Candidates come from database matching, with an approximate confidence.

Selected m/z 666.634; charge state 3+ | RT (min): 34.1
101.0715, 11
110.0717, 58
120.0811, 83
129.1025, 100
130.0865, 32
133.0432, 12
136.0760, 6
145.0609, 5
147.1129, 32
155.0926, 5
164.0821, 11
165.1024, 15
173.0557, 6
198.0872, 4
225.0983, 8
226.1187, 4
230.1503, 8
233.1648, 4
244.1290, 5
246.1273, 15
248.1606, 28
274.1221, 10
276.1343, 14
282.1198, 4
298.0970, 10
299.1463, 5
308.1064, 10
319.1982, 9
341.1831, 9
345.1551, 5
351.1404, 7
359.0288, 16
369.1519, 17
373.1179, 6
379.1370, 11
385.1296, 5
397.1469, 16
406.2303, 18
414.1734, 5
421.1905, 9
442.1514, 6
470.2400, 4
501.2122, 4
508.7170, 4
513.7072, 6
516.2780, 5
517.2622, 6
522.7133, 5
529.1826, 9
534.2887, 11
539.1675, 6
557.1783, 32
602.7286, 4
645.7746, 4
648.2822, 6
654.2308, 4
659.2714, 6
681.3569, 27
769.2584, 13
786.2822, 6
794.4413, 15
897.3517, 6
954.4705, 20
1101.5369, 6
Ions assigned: 147.1129 y1 +K, 248.1606 y2 +T, 319.1982 y3 +A, 406.2303 y4 +S, 534.2887 y5 +Q, 681.3569 y6 +F, 341.1831 y6++, 794.4413 y7 +L, 954.4705 y8 +C[+57.0215], 1101.5369 y9 +F, 173.0557 b2 +N[+0.9840]G, 397.1469 b4 +SH, 557.1783 b5 +C[+57.0215], 654.2308 b6 +P, 769.2584 b7 +D, 385.1296 b7++, 897.3517 b8 +K, 522.7133 b9++ +F, 602.7286 b10++ +C[+57.0215], 659.2714 b11++ +L, 129.1025 y1-H2O, 130.0865 y1-NH3, 230.1503 y2-H2O, 516.2780 y5-H2O, 517.2622 y5-NH3, 379.1370 b4-H2O, 539.1675 b5-H2O, 513.7072 b9-H2O++, 145.0609 a2, 369.1519 a4, 529.1826 a5, 225.0983 internal-SH, 244.1290 internal-DK, 246.1273 internal-C[+57.0215]L-CO, 274.1221 internal-C[+57.0215]L, 276.1343 internal-FQ, 282.1198 internal-GSH, 298.0970 internal-HC[+57.0215], 308.1064 internal-FC[+57.0215], 373.1179 internal-C[+57.0215]PD, 421.1905 internal-FC[+57.0215]L, 442.1514 internal-GSHC[+57.0215], 501.2122 internal-C[+57.0215]PDK, 648.2822 internal-PDKFC[+57.0215], 101.0715 Imm-Q, 110.0717 Imm-H, 120.0811 Imm-F, 133.0432 Imm-C(cam)
Putative IDs:
  N[+0.9840]GSHC[+57.0215]PDKFC[+57.0215]LFQSATK	almost certain, 98%
PTMs: deamidation on N1, carbamidomethylation on C5 and carbamidomethylation on C10 | Matched intensity: 88% | Bond coverage: 14 of 16 | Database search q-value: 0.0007 | Observed mass: 1996.880 Da | Stretches of unproven order: N1-G2, S3-H4

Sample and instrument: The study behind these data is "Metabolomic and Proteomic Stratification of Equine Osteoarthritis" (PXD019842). This sample is of Equus caballus origin. The sample: material: synovial fluid; extract: native (no depletion). Protease for the digest: trypsin. Measured on Q Exactive.